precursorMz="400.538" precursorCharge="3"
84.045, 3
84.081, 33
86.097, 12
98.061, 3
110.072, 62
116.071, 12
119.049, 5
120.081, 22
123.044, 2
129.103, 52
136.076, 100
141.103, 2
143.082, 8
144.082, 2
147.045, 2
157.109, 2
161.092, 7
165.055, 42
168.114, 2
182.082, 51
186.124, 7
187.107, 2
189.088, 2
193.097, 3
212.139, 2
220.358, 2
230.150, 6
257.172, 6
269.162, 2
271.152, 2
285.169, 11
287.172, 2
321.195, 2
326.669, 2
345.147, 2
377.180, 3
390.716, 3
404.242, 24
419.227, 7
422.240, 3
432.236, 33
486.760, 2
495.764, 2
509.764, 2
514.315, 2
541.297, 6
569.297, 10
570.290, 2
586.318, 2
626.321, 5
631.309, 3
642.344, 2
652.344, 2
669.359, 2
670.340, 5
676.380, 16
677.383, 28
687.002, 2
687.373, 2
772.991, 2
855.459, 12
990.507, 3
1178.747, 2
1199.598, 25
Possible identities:
1. RGAFHTKGYY (confidence 99%)
Matched intensity: 64%; Bonds covered: 6 of 9; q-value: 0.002; Precursor neutral mass: 1198.592 Da; Residues whose order the peaks leave open: R1-A3, K7-G8
Explained peaks: 84.081 imm K-NH3, 110.072 imm H, 120.081 imm F, 136.076 imm Y, 182.082 y1, 186.124 internal KG, 212.139 internal TK-H2O, 230.150 internal TK, 257.172 a3, 269.162 internal TKG-H2O, 285.169 b3, 287.172 internal TKG, 326.669 b6-H2O(2+), 345.147 y2, 390.716 b7-H2O(2+), 404.242 a4, 419.227 b8-H2O(2+), 432.236 b4, 509.764 b9(2+), 541.297 a5, 569.297 b5, 631.309 y5, 642.344 a6, 670.340 b6, 855.459 b8, 1199.598 precursor

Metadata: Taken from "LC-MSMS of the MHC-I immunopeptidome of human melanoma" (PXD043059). The sample was obtained from Homo sapiens. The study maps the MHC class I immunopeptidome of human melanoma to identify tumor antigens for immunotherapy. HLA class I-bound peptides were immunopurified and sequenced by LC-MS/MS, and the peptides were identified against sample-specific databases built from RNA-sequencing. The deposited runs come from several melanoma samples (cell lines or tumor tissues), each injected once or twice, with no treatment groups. Recorded for this sample: extract: MHC class I immunoprecipitated peptides. Protease: none. The experiment used orbitrap as its mass spectrometer.